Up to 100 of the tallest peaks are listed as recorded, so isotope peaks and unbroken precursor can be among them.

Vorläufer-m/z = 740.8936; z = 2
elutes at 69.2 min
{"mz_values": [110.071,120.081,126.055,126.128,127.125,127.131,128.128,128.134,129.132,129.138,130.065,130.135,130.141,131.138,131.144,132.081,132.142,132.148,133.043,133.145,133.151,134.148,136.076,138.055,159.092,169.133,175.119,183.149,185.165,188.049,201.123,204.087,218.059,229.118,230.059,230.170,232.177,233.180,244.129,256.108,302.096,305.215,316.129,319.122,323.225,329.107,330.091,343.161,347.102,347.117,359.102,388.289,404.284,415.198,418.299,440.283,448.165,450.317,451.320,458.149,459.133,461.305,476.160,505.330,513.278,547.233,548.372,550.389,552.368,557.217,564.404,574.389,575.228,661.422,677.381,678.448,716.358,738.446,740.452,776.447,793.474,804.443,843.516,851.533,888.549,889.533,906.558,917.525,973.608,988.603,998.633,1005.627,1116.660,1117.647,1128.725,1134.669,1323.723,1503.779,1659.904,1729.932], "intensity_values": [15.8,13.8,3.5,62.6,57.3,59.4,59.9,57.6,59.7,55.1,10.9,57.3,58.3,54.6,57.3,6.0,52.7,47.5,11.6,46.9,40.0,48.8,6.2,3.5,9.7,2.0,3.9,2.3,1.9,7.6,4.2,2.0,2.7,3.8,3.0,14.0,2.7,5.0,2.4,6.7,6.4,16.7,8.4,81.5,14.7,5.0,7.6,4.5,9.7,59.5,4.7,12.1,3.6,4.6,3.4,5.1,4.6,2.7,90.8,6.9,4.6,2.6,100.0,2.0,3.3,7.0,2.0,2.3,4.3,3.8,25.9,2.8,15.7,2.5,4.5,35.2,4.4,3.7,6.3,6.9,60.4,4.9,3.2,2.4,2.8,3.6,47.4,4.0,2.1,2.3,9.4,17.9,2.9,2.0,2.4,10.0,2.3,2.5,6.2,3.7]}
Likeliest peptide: C(+57.02)WEVIDNIK(+304.21) (99%)
Chemical formula: C60[13C]7H106N14[15N]2O19S; Calculated monoisotopic mass: 1479.7716 Da; Mass error: +0.7 ppm; Explained intensity: 85%; Cleavages seen: 7 of 8; From protein: Fibronectin type III and SPRY domain containing 1-like (Fsd1l, A0A0G2JZ60); Position in protein: 218-226; Neutral mass: 1479.773 Da; Stretches of unproven order: C1-W2
Explained peaks:
126.128: tag reporter
127.125: tag reporter
127.131: tag reporter
128.128: tag reporter
128.134: tag reporter
129.132: tag reporter
129.138: tag reporter
130.135: tag reporter
130.141: tag reporter
131.138: tag reporter
131.144: tag reporter
132.142: tag reporter
132.148: tag reporter
133.043: immonium C(cam)
133.145: tag reporter
133.151: tag reporter
134.148: tag reporter
159.092: immonium W
201.123: int EV-CO
229.118: int EV
305.215: intact tag
316.129: int WE
319.122: a2
329.107: b2-H2O
343.161: int IDN
347.117: b2
415.198: int WEV
448.165: a3
451.320: y1
458.149: b3-H2O
476.160: b3
547.233: a4
557.217: b4-H2O
564.404: y2
575.228: b4
661.422: y3-NH3
678.448: y3
776.447: y4-NH3
793.474: y4
888.549: y5-H2O
889.533: y5-NH3
906.558: y5
988.603: y6-NH3
1005.627: y6
1116.660: y7-H2O
1117.647: y7-NH3
1134.669: y7

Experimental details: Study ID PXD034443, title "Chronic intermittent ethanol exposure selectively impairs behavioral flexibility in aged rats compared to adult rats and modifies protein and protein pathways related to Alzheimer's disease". The sample material stems from Rattus norvegicus. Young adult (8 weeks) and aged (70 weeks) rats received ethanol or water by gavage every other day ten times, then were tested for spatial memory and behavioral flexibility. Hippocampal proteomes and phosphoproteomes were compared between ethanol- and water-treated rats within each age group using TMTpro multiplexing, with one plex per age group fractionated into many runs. Conditions of this sample: material: hippocampus; time: young adult (8 weeks old at start); tmt mix: ethanol gavage and water gavage rats; fraction: 18. Protease: trypsin. Instrument = Q Exactive HF.